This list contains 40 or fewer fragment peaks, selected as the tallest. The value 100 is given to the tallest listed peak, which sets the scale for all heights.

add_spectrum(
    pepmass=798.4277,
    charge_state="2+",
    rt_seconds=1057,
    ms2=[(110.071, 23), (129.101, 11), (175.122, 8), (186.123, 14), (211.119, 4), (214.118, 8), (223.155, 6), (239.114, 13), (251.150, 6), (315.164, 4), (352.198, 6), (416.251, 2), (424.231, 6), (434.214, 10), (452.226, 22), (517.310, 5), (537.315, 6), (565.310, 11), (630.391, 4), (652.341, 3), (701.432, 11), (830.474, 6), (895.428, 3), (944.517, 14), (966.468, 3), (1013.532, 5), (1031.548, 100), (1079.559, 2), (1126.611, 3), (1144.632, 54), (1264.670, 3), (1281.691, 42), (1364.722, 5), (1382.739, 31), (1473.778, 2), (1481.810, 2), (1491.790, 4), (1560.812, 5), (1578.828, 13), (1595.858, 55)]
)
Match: NVTHISNEALTQIR (prob. 0.99)
Modifications: none; Error: -1.2 ppm; Backbone bonds with an ion: 10 of 13; Precursor neutral mass: 1594.841 Da
Assigned peaks: H immonium = 110.071 | a2 = 186.123 | internal-TH-CO = 211.119 | b2 = 214.118 | internal-HI-CO = 223.155 | internal-TH = 239.114 | internal-HI = 251.150 | b3 = 315.164 | internal-THI = 352.198 | a4 = 424.231 | b4-H2O = 434.214 | b4 = 452.226 | y4 = 517.310 | a5 = 537.315 | b5 = 565.310 | y5 = 630.391 | b6 = 652.341 | y6 = 701.432 | y7 = 830.474 | b8 = 895.428 | y8 = 944.517 | b9 = 966.468 | y9-H2O = 1013.532 | y9 = 1031.548 | b10 = 1079.559 | y10 = 1144.632 | y11-NH3 = 1264.670 | y11 = 1281.691 | y12-H2O = 1364.722 | y12 = 1382.739 | y13 = 1481.810 | p = 1595.858

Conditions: Cleavage enzyme: trypsin.